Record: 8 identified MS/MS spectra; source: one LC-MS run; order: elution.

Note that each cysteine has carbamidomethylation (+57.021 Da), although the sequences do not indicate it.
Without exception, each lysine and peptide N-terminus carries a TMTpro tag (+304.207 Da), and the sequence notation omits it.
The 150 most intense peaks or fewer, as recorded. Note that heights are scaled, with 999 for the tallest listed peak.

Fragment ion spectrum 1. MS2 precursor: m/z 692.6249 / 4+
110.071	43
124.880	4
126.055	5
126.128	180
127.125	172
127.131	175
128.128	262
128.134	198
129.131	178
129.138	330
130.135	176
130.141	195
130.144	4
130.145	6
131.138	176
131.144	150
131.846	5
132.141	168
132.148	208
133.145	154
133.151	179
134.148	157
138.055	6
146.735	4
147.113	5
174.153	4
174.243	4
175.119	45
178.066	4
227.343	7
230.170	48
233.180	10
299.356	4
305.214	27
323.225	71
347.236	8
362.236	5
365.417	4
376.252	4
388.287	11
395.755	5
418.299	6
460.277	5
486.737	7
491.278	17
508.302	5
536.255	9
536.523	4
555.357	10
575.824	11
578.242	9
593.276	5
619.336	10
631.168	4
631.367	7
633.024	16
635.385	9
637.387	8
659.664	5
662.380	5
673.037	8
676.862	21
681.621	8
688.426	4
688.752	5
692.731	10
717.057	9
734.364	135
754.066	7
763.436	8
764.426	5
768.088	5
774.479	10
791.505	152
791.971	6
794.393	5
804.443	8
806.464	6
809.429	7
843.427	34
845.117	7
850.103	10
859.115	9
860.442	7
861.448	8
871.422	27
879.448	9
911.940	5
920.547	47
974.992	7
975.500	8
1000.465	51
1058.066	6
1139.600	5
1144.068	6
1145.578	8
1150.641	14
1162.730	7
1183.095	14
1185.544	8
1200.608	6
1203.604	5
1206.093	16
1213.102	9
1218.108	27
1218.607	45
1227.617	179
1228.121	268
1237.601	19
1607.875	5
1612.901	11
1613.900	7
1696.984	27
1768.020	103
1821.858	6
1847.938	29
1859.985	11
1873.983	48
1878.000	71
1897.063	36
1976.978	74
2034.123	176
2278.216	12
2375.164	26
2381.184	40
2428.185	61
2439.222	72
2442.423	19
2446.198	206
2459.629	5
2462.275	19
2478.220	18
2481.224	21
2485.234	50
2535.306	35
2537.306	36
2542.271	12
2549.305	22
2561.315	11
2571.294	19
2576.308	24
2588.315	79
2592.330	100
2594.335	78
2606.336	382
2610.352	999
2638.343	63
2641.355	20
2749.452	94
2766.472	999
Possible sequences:
  GEQDHEANKTEEPSKR - near certain, 99%
Matched peaks:
129.138 reporter ion
128.128 reporter ion
132.148 reporter ion
128.134 reporter ion
130.141 reporter ion
126.128 reporter ion
133.151 reporter ion
129.131 reporter ion
130.135 reporter ion
2034.123 y12
131.138 reporter ion
127.131 reporter ion
127.125 reporter ion
132.141 reporter ion
134.148 reporter ion
133.145 reporter ion
791.505 y4
131.144 reporter ion
734.364 b4
1768.020 y10
1976.978 b12
1000.465 b6
920.547 y5
175.119 y1
110.071 imm(H)
1897.063 y11
843.427 a5
1847.938 b11
871.422 b5
305.214 tag ion
1696.984 y9
491.278 b2
633.024 y11^3
1150.641 y7
575.824 y7^2
619.336 b3
774.479 y4-NH3
536.255 b7^2
717.057 y13^3
1185.544 b8
809.429 b9^2
791.971 y8^2
130.145 reporter ion
659.664 b12^3
593.276 b8^2
362.236 b1
130.144 reporter ion

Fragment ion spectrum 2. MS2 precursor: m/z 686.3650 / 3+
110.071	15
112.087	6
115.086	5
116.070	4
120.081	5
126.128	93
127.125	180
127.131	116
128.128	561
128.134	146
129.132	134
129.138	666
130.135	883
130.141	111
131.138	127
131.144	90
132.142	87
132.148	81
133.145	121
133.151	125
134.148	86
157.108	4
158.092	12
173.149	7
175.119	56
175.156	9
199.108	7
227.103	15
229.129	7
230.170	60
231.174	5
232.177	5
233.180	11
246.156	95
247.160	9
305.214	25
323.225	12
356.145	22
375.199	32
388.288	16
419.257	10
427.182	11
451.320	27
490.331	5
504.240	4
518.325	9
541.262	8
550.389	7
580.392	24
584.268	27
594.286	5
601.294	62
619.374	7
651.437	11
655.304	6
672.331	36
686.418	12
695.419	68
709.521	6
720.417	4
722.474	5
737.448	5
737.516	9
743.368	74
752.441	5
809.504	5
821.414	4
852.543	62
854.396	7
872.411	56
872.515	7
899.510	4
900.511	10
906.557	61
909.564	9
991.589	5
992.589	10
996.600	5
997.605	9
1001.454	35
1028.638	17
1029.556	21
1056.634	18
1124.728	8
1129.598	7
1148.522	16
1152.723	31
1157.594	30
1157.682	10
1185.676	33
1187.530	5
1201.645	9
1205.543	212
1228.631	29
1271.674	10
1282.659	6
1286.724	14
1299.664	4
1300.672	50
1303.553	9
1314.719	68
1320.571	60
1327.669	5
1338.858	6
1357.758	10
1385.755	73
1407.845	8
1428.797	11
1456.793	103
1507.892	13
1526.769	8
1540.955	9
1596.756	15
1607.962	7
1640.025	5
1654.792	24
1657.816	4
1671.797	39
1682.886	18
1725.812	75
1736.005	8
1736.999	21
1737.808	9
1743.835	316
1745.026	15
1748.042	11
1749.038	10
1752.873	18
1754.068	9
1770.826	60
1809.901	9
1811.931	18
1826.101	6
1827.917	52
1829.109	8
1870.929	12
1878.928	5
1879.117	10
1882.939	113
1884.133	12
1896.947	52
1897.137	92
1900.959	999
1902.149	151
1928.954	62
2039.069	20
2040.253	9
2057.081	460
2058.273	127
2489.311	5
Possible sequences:
  KDGFEEAAPEEAR - near certain, 99%
Matched peaks:
130.135 reporter ion
129.138 reporter ion
128.128 reporter ion
2057.081 parent
1205.543 y11
127.125 reporter ion
128.134 reporter ion
129.132 reporter ion
131.138 reporter ion
133.151 reporter ion
133.145 reporter ion
127.131 reporter ion
130.141 reporter ion
1456.793 b8
246.156 y2
126.128 reporter ion
131.144 reporter ion
132.142 reporter ion
134.148 reporter ion
132.148 reporter ion
743.368 y7
1385.755 b7
1314.719 b6
852.543 b2
601.294 y5
1320.571 y12
872.411 y8
175.119 y1
672.331 y6
1001.454 y9
1185.676 b5
375.199 y3
584.268 y5-NH3
305.214 tag ion
356.145 internal PEE
1682.886 b10
1056.634 b4
1811.931 b11
1028.638 a4
1148.522 y10
1286.724 a6
158.092 y1-NH3
427.182 internal APEE
1428.797 a8
1357.758 a7
1157.682 a5
737.516 b1
247.160 y2+i
1303.553 y12-NH3
909.564 b3
854.396 y8-H2O
229.129 y2-NH3
709.521 a1
112.087 imm(R-NH3)
655.304 y6-NH3
120.081 imm(F)
1187.530 y11-H2O
157.108 y1-H2O
504.240 y4

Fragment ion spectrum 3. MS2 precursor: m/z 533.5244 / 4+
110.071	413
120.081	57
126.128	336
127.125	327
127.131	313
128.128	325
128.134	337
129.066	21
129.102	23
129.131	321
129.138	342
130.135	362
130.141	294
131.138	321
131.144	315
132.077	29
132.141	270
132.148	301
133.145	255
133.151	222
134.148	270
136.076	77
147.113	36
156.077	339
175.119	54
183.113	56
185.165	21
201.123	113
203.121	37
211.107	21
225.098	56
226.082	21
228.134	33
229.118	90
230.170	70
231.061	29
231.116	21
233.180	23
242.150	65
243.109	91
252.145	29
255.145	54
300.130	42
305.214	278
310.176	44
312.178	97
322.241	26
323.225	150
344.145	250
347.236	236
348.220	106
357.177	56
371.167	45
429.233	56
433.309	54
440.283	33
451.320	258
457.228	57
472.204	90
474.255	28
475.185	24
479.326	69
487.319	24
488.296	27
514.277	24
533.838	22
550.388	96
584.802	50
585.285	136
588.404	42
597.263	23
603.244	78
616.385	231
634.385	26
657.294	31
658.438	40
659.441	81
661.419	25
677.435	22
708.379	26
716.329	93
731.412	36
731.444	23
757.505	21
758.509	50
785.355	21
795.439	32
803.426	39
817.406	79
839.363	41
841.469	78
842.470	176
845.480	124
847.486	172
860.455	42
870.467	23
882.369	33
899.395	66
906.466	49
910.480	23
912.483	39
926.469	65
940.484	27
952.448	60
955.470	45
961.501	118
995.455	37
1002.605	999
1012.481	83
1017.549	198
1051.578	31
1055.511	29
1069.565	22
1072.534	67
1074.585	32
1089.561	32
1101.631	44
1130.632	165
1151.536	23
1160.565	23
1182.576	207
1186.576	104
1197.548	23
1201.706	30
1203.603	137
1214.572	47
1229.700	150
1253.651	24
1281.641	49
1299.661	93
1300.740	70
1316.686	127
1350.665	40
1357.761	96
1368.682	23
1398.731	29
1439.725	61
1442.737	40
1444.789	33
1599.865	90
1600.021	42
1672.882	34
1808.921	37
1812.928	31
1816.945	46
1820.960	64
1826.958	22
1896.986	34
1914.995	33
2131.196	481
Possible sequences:
  IDDLQMVLNQTEDHR - very likely, 90%
Matched peaks:
110.071 imm(H)
130.135 reporter ion
129.138 reporter ion
128.134 reporter ion
126.128 reporter ion
127.125 reporter ion
128.128 reporter ion
129.131 reporter ion
131.138 reporter ion
131.144 reporter ion
127.131 reporter ion
132.148 reporter ion
130.141 reporter ion
305.214 tag ion
132.141 reporter ion
134.148 reporter ion
133.145 reporter ion
133.151 reporter ion
312.178 y2
1012.481 y8
899.395 y7
175.119 y1
995.455 y8-NH3
882.369 y7-NH3
657.294 y5
785.355 y6

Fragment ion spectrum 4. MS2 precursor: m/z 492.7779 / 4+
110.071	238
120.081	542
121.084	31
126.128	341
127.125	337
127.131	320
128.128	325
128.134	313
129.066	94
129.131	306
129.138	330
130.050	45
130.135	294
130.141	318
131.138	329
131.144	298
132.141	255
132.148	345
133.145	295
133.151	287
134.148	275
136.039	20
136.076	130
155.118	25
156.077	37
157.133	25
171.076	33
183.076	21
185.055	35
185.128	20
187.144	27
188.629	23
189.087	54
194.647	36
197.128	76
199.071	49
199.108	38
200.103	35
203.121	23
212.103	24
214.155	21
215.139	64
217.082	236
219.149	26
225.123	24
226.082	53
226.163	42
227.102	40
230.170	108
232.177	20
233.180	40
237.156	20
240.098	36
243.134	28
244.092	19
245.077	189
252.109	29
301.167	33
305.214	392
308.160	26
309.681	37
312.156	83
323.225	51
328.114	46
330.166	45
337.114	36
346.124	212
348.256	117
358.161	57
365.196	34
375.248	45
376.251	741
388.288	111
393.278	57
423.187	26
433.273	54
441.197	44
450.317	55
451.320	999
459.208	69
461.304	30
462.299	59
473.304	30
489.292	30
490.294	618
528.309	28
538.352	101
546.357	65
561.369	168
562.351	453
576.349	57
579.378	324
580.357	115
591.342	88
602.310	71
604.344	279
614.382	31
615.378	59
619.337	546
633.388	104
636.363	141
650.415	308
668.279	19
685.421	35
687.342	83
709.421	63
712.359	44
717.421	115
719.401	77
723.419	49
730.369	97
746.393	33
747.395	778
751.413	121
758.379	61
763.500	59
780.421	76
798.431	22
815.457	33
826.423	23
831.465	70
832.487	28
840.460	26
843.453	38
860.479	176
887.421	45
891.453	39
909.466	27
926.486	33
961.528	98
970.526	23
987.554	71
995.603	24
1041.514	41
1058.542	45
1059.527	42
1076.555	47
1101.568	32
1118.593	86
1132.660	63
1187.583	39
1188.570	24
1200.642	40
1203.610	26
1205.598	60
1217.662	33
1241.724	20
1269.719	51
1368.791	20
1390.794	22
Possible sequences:
  ANEQLTDELAQK - near certain, 99%
Matched peaks:
451.320 y1
747.395 b4
376.251 b1
490.294 b2
619.337 b3
562.351 y2-NH3
305.214 tag ion
132.148 reporter ion
126.128 reporter ion
127.125 reporter ion
129.138 reporter ion
131.138 reporter ion
128.128 reporter ion
579.378 y2
127.131 reporter ion
130.141 reporter ion
128.134 reporter ion
650.415 y3
129.131 reporter ion
131.144 reporter ion
133.145 reporter ion
130.135 reporter ion
133.151 reporter ion
134.148 reporter ion
132.141 reporter ion
217.082 internal TD
346.124 internal TDE
245.077 internal DE
860.479 b5
561.369 y2-H2O
348.256 a1
633.388 y3-NH3
961.528 b6
730.369 b4-NH3
591.342 a3
312.156 internal LTD-H2O
719.401 a4
197.128 internal LT-H2O
602.310 b3-NH3
459.208 internal LTDE
215.139 internal LT
1205.598 b8
462.299 a2
763.500 y4
358.161 internal DEL
189.087 internal TD-CO
226.082 internal NE-H2O
199.071 internal TD-H2O
1076.555 b7
328.114 internal TDE-H2O
1058.542 b7-H2O
330.166 internal LTD
226.163 y1^2
1059.527 b7-NH3
1187.583 b8-H2O
843.453 b5-NH3
200.103 internal AQ
243.134 internal EL
832.487 a5
187.144 internal LT-CO
157.133 internal LA-CO
225.123 internal EL-H2O
1188.570 b8-NH3
185.128 internal LA
244.092 internal NE

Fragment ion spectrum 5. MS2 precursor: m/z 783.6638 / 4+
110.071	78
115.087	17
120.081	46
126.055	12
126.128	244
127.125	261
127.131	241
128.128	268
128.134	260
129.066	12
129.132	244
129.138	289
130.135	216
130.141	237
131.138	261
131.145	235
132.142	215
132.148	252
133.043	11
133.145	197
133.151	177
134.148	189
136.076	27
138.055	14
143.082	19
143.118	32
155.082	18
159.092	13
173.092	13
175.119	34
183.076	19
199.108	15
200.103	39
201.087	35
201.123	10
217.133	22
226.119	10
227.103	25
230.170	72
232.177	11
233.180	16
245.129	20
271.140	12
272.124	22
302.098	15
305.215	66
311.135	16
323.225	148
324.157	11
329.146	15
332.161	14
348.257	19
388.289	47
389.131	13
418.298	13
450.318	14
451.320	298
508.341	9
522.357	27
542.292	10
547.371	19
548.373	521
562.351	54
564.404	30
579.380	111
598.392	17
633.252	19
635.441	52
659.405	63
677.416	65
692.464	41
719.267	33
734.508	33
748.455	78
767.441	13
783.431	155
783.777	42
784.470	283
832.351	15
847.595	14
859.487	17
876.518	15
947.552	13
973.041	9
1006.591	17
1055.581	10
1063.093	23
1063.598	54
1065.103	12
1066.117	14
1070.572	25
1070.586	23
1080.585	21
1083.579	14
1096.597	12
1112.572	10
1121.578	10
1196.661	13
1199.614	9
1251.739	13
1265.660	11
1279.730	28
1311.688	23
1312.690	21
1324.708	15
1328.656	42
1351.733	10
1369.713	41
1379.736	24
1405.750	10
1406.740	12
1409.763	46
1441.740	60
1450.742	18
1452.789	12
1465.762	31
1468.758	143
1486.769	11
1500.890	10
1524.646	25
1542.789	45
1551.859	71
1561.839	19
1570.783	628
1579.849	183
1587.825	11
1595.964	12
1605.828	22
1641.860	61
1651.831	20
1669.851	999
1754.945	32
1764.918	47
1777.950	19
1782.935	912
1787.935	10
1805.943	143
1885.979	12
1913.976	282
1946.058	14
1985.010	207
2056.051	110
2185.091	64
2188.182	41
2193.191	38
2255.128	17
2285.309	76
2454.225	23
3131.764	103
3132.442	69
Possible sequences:
  RPYPHDEELEVLMAAEAQAEPK - near certain, 99%
Matched peaks:
1669.851 b11
1782.935 b12
1570.783 b10
548.373 y2
451.320 y1
129.138 reporter ion
1913.976 b13
128.128 reporter ion
131.138 reporter ion
127.125 reporter ion
128.134 reporter ion
132.148 reporter ion
126.128 reporter ion
129.132 reporter ion
127.131 reporter ion
130.141 reporter ion
131.145 reporter ion
130.135 reporter ion
132.142 reporter ion
1985.010 b14
133.145 reporter ion
134.148 reporter ion
133.151 reporter ion
2056.051 b15
110.071 imm(H)
748.455 y4
305.215 tag ion
677.416 y3
2185.091 b16
659.405 y3-H2O
1641.860 a11
1441.740 b9
1764.918 b12-H2O
1542.789 a10
1328.656 b8
200.103 internal AQ
201.087 internal AE
1754.945 a12
136.076 imm(Y)
227.103 internal EP
1070.572 b6
272.124 internal AAE
1651.831 b11-H2O
183.076 internal AE-H2O
143.082 internal AA
115.087 internal AA-CO
859.487 y5-NH3
311.135 internal EAQ-H2O
876.518 y5
329.146 internal EAQ
199.108 internal EP-CO
173.092 internal AE-CO
947.552 y6
271.140 internal AQA
1885.979 a13
1199.614 b7

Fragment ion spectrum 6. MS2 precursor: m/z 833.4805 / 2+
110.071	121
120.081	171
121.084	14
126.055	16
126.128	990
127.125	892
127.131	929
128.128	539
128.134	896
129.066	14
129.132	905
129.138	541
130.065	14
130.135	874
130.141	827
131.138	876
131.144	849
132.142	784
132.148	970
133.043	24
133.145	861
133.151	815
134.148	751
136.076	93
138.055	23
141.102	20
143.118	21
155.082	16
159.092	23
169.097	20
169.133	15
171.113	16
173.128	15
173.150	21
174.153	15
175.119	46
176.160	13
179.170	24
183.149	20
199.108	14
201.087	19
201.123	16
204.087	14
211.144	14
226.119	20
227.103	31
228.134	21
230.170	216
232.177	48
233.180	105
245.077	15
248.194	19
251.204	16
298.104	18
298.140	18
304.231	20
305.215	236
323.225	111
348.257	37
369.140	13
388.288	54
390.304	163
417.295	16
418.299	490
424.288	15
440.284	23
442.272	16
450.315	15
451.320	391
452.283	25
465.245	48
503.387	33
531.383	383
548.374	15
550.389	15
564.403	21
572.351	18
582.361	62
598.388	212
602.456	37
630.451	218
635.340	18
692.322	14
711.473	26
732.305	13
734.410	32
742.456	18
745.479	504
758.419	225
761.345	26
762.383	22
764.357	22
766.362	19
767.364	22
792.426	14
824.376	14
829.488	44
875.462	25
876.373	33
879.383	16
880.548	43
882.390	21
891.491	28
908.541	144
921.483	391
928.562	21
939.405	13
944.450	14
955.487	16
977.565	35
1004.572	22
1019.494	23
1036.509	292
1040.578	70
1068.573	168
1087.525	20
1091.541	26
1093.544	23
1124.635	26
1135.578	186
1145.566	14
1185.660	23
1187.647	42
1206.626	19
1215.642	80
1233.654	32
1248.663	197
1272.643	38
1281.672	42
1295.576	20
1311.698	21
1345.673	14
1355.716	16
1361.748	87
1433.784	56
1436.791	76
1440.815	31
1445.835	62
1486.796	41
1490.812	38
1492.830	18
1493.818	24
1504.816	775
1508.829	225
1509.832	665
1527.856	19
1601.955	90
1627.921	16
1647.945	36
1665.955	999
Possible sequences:
  LLVDYCFK - near certain, 99%
Matched peaks:
1665.955 parent
126.128 reporter ion
132.148 reporter ion
127.131 reporter ion
129.132 reporter ion
128.134 reporter ion
127.125 reporter ion
131.138 reporter ion
130.135 reporter ion
133.145 reporter ion
131.144 reporter ion
130.141 reporter ion
133.151 reporter ion
132.142 reporter ion
134.148 reporter ion
129.138 reporter ion
128.128 reporter ion
745.479 b4
418.299 b1
451.320 y1
921.483 y4
531.383 b2
1036.509 y5
305.215 tag ion
758.419 y3
630.451 b3
598.388 y2
1248.663 y7
1135.578 y6
120.081 imm(F)
1068.573 b6
390.304 a1
908.541 b5
136.076 imm(Y)
1215.642 b7
1040.578 a6
880.548 a5
1187.647 a7
602.456 a3
503.387 a2
133.043 imm(C(cam))
121.084 imm(F)+i

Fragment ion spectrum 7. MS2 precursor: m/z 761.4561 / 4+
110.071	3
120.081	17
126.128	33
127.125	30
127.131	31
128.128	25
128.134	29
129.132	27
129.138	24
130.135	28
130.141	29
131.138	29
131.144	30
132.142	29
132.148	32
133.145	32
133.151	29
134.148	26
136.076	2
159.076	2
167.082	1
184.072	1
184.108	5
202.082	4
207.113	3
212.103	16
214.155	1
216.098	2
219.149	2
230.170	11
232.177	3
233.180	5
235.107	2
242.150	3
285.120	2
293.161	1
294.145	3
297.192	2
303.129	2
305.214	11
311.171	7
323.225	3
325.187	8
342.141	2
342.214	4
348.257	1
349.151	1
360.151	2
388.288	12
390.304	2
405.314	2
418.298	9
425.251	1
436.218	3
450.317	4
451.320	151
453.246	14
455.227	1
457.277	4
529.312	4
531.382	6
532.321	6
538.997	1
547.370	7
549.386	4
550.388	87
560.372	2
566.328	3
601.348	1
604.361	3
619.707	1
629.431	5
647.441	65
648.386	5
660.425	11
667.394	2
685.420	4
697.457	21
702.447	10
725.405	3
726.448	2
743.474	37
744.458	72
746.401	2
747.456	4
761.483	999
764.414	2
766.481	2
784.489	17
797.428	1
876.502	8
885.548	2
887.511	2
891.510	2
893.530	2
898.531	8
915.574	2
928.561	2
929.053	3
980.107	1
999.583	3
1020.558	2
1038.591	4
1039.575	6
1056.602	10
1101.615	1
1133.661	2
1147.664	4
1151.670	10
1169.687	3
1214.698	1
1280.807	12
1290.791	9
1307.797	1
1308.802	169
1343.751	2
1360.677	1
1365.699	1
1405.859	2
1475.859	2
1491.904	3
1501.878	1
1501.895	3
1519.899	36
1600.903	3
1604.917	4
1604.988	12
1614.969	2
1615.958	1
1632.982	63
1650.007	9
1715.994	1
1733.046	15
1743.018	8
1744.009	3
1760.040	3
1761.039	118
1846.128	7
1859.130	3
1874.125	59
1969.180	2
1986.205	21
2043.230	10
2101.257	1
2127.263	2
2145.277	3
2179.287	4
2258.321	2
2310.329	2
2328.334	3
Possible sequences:
  LLESEKPNLQILGTNSFVK - near certain, 99%
Matched peaks:
1308.802 b6
451.320 y1
1761.039 b10
550.388 y2
1632.982 b9
1874.125 b11
1519.899 b8
126.128 reporter ion
132.148 reporter ion
133.145 reporter ion
127.131 reporter ion
131.144 reporter ion
127.125 reporter ion
130.141 reporter ion
131.138 reporter ion
133.151 reporter ion
132.142 reporter ion
128.134 reporter ion
130.135 reporter ion
129.132 reporter ion
134.148 reporter ion
128.128 reporter ion
129.138 reporter ion
697.457 y3
784.489 y4
120.081 imm(F)
212.103 internal PN
1733.046 a10
453.246 internal PNLQ
1604.988 a9
1280.807 a6
305.214 tag ion
660.425 b3
1056.602 y7
1151.670 y8-H2O
1290.791 b6-H2O
418.298 b1
898.531 y5
876.502 b5
325.187 internal PNL
1743.018 b10-H2O
1846.128 a11
531.382 b2
1039.575 y7-NH3
184.108 internal PN-CO
1038.591 y7-H2O
747.456 b4
202.082 internal NS
2328.334 b16-H2O
1169.687 y8
566.328 internal PNLQI
242.150 internal LQ
1491.904 a8
2145.277 b14
999.583 y6
1744.009 b10-H2O+i
1501.895 b8-H2O
207.113 internal SF-CO
2127.263 b14-H2O
360.151 internal GTNS
303.129 internal TNS
928.561 b11-H2O^2
216.098 internal TN
1405.859 b7
1614.969 b9-H2O
766.481 y4-H2O
159.076 internal GT
285.120 internal TNS-H2O
235.107 internal SF
390.304 a1
349.151 internal NSF
214.155 internal LQ-CO
184.072 internal NS-H2O

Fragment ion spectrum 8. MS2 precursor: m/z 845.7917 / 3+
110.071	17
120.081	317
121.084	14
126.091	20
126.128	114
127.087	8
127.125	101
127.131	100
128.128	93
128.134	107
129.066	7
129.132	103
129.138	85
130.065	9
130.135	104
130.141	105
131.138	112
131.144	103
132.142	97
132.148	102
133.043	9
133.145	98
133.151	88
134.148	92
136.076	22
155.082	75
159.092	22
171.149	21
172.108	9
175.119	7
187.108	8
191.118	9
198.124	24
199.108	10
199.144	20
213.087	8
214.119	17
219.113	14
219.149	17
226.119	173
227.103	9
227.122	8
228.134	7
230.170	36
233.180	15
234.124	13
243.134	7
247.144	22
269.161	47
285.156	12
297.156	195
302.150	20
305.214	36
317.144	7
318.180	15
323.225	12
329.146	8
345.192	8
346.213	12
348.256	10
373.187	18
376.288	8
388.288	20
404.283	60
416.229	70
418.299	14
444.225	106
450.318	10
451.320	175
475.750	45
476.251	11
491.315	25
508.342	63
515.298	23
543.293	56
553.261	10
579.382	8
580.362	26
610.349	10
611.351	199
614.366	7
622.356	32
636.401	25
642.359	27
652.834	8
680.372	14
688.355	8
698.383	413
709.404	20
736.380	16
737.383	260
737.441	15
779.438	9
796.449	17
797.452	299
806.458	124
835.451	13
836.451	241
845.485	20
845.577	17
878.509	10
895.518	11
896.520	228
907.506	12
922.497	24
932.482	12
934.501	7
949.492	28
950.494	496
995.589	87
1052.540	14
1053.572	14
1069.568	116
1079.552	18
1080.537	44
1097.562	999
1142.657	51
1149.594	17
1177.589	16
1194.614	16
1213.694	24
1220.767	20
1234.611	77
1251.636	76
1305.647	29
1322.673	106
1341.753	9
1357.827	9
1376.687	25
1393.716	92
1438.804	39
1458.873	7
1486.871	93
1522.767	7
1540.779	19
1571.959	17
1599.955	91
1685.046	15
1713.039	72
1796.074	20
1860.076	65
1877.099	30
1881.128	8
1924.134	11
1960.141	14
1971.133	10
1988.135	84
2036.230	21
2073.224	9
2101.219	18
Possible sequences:
  VSMDVNFPGAAFVVVSCK - near certain, 99%
Matched peaks:
1097.562 b7
950.494 b6
698.383 y3
120.081 imm(F)
797.452 y4
737.383 b4
836.451 b5
896.520 y5
611.351 y2
297.156 internal PGAA
451.320 y1
226.119 internal PGA
1069.568 a7
126.128 reporter ion
131.138 reporter ion
128.134 reporter ion
444.225 internal PGAAF
1322.673 b10
130.141 reporter ion
130.135 reporter ion
129.132 reporter ion
131.144 reporter ion
132.148 reporter ion
127.125 reporter ion
127.131 reporter ion
133.145 reporter ion
132.142 reporter ion
128.128 reporter ion
1393.716 b11
134.148 reporter ion
133.151 reporter ion
995.589 y6
129.138 reporter ion
1234.611 b9-NH3
1251.636 b9
155.082 internal PG
404.283 b1
543.293 internal PGAAFV
1142.657 y7
1080.537 b7-NH3
1438.804 y11
305.214 tag ion
622.356 b3
1305.647 b10-NH3
1376.687 b11-NH3
491.315 b2
1213.694 y8
922.497 a6
247.144 internal FV
171.149 internal VV-CO
199.144 internal VV
302.150 internal FPG
1540.779 b12
373.187 internal FPGA
1079.552 b7-H2O
214.119 internal VN
219.149 internal FV-CO
1177.589 b8-NH3
1194.614 b8
318.180 internal AFV
219.113 internal AF
680.372 y3-H2O
121.084 imm(F)+i
932.482 b6-H2O
346.213 internal FVV
878.509 y5-H2O
133.043 imm(C(cam))
779.438 y4-H2O
1341.753 y10
191.118 internal AF-CO
376.288 a1
227.122 internal PGA+i
329.146 internal DVN
127.087 internal PG-CO
187.108 internal VS
1522.767 b12-H2O
129.066 internal GA

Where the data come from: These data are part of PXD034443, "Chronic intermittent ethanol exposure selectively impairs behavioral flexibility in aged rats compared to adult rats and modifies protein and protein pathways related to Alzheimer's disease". Taxonomy: Rattus norvegicus. Experimental condition: material: hippocampus; time: young adult (8 weeks old at start); tmt mix: ethanol gavage and water gavage rats; fraction: 16. Digestion: trypsin. Instrument for these spectra: Q Exactive HF.